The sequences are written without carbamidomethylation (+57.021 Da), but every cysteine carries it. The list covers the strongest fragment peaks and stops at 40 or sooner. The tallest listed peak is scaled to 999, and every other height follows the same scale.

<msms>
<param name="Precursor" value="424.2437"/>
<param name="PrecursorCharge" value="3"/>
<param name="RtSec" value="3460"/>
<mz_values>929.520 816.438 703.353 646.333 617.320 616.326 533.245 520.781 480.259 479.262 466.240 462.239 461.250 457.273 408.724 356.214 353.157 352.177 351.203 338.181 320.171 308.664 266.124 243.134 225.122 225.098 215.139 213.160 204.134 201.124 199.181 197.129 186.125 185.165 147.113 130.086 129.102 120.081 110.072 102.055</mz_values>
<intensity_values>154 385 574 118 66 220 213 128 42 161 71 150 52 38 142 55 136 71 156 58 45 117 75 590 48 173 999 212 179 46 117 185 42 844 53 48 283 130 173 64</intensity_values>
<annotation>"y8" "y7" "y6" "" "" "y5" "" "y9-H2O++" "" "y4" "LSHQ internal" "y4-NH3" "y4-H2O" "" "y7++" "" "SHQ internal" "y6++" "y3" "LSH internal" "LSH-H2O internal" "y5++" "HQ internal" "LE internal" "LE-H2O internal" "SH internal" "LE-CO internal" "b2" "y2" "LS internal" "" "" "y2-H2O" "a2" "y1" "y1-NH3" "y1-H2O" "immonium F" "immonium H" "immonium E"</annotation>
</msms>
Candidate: VLEILSHQFGK (confidence 99%)
Molecular formula: C59H95N15O16
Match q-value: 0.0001
Organism: Dreissena polymorpha
Precursor neutral mass: 1269.709 Da

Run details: The analysed material came from Dreissena polymorpha. The proteins underwent trypsin digestion. The instrument in this experiment was Q Exactive HF.